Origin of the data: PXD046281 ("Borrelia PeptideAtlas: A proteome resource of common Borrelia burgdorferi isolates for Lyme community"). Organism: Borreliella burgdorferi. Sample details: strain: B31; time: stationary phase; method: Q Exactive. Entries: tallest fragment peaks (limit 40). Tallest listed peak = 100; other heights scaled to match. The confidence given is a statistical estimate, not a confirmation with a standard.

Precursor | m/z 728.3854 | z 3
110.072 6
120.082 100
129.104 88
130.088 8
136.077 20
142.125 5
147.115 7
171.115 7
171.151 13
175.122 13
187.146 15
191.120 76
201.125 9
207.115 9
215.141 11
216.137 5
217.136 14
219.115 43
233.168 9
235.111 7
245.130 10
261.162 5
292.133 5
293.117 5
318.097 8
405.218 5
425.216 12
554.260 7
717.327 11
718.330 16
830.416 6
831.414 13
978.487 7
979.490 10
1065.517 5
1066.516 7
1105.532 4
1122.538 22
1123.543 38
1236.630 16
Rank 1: unassigned